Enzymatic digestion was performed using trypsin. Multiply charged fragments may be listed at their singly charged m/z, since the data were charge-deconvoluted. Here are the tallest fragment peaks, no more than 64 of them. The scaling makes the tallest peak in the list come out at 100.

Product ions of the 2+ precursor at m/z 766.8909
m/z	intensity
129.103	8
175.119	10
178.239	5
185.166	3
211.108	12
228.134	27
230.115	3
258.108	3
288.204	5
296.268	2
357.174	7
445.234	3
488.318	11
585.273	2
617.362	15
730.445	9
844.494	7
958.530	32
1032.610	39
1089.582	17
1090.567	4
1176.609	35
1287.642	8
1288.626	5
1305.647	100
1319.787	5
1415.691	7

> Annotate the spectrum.
175.119 (y1), 288.204 (y2), 488.318 (y4), 617.362 (y5), 730.445 (y6), 844.494 (y7), 958.530 (y8), 1089.582 (y9), 1176.609 (y10), 1305.647 (y11), 228.134 (b2), 357.174 (b3), 1287.642 (y11-H2O), 1288.626 (y11-NH3), 1415.691 (y12-H2O), 211.108 (b2-NH3), 230.115 (int. QE-CO), 258.108 (int. QE)

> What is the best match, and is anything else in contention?
1. VQESMNNIETVIR (prob. 99%)

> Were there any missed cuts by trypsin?
No missed cleavages.

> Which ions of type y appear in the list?
y1, y2, y4, y5, y6, y7, y8, y9, y10 and y11.

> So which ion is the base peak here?
Peak at m/z 1305.647, assigned y11: the last 11 residues (ESMNNIETVIR), charge 1+.